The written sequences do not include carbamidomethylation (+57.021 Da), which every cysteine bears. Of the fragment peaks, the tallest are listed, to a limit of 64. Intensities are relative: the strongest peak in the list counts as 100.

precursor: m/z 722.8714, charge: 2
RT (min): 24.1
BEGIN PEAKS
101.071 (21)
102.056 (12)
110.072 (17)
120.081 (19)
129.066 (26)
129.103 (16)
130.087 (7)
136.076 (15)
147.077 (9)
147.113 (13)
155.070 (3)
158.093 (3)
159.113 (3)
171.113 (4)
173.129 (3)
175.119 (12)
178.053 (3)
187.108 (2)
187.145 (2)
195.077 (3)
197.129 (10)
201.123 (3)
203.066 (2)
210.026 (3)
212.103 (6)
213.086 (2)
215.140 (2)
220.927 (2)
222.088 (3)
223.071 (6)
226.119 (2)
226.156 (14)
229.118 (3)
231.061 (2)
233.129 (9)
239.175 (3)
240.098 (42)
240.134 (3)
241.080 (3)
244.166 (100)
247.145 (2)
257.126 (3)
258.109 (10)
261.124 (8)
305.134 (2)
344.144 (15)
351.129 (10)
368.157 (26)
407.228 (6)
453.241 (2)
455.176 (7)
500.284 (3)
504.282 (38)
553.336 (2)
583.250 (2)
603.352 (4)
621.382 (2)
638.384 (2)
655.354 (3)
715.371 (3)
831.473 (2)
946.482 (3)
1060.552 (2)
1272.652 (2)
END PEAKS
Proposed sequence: EQQIDDLVPYPK
Certainty: 0.99
Monoisotopic mass: 1443.7246 Da; Error: +2.6 ppm; Share of listed intensity explained: 68%; Backbone bonds with an ion: 8 of 11; Precursor neutral mass: 1443.728 Da; Order not shown by the fragments: E1-Q2, Q3-I4, D6-L7
Labelled peaks:
BEGIN PEAKS
101.071 (21) <immonium Q>
102.056 (12) <a1>
110.072 (17) <n/a>
120.081 (19) <n/a>
129.066 (26) <n/a>
129.103 (16) <y1-18>
130.087 (7) <y1-17>
136.076 (15) <immonium Y>
147.077 (9) <n/a>
147.113 (13) <y1>
155.070 (3) <n/a>
158.093 (3) <n/a>
159.113 (3) <n/a>
171.113 (4) <n/a>
173.129 (3) <n/a>
175.119 (12) <n/a>
178.053 (3) <n/a>
187.108 (2) <n/a>
187.145 (2) <n/a>
195.077 (3) <n/a>
197.129 (10) <internal VP>
201.123 (3) <internal ID-28>
203.066 (2) <internal DD-28>
210.026 (3) <n/a>
212.103 (6) <n/a>
213.086 (2) <n/a>
215.140 (2) <n/a>
220.927 (2) <n/a>
222.088 (3) <n/a>
223.071 (6) <n/a>
226.119 (2) <n/a>
226.156 (14) <y2-18>
229.118 (3) <internal ID>
231.061 (2) <internal DD>
233.129 (9) <internal PY-28>
239.175 (3) <n/a>
240.098 (42) <b2-18>
240.134 (3) <n/a>
241.080 (3) <b2-17>
244.166 (100) <y2>
247.145 (2) <n/a>
257.126 (3) <internal QQ>
258.109 (10) <b2>
261.124 (8) <internal PY>
305.134 (2) <n/a>
344.144 (15) <internal IDD>
351.129 (10) <n/a>
368.157 (26) <b3-18>
407.228 (6) <y3>
453.241 (2) <n/a>
455.176 (7) <n/a>
500.284 (3) <n/a>
504.282 (38) <y4>
553.336 (2) <n/a>
583.250 (2) <n/a>
603.352 (4) <y5>
621.382 (2) <n/a>
638.384 (2) <n/a>
655.354 (3) <n/a>
715.371 (3) <n/a>
831.473 (2) <y7>
946.482 (3) <y8>
1060.552 (2) <n/a>
1272.652 (2) <n/a>
END PEAKS

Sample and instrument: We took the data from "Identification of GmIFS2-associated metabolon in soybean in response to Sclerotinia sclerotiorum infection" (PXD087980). Sample source (organism): Glycine max. Recorded for this sample: strain: Williams 82; material: stem; genotype: GmIFS2-YFP transgenic; treatment: Sclerotinia sclerotiorum infection; extract: anti-GFP co-immunoprecipitation. Peptides were generated by digestion with trypsin. Note that the instrument was Q Exactive.